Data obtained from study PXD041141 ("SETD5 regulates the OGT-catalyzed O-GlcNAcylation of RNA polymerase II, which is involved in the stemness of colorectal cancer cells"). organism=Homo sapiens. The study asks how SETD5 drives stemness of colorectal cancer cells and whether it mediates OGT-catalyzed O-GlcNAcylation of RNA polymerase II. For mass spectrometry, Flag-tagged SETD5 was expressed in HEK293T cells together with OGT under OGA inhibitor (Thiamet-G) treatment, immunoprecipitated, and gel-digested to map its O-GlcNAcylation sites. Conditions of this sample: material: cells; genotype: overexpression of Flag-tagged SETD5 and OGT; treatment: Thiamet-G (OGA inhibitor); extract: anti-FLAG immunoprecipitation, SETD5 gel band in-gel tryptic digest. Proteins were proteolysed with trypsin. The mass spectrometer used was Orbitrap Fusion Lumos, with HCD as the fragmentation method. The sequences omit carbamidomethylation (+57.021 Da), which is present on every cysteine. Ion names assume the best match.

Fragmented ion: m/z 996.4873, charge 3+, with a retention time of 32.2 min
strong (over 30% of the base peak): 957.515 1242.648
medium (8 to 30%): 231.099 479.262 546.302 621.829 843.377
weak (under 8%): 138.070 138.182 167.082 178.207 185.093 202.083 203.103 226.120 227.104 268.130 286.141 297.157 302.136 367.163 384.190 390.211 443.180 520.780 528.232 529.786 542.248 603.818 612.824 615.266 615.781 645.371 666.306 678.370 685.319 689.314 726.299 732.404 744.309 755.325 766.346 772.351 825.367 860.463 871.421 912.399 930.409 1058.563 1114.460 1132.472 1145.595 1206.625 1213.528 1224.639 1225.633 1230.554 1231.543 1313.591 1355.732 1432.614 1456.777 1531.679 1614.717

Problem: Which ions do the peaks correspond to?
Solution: 167.082 [PS-H2O internal], 185.093 [PS internal], 202.083 [SN internal], 203.103 [a2], 226.120 [PQ internal], 227.104 [PE internal], 231.099 [b2], 268.130 [PST-H2O internal], 286.141 [PST internal], 302.136 [b3], 390.211 [y3], 443.180 [PESE internal], 479.262 [y9++], 520.780 [y10-H2O++], 528.232 [b5], 529.786 [y10++], 542.248 [PESEV internal], 546.302 [y5], 612.824 [y12-H2O++], 615.266 [b6], 621.829 [y12++], 645.371 [y6], 678.370 [y13++], 726.299 [b7-H2O], 732.404 [y7], 744.309 [b7], 825.367 [b8-H2O], 843.377 [b8], 860.463 [y8], 912.399 [b9-H2O], 930.409 [b9], 957.515 [y9], 1058.563 [y10], 1114.460 [b11-H2O], 1132.472 [b11], 1145.595 [y11], 1213.528 [b12-H2O], 1224.639 [y12-H2O], 1225.633 [y12-NH3], 1231.543 [b12], 1242.648 [y12], 1355.732 [y13], 1432.614 [b14], 1456.777 [y14], 1531.679 [b15], 1614.717 [b16-H2O]

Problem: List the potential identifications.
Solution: TEAPESEVSN(+0.98)SVSNVTIPSTPQSVGVNTR [fairly confident, 90%]; alternatively TEAPESEVSNSVSN(+0.98)VTIPSTPQSVGVNTR [doubtful, 5%]

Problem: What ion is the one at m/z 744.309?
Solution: Ion: b7. m/z: 744.309. Corresponds to the first 7 residues (TEAPESE), charge 1+.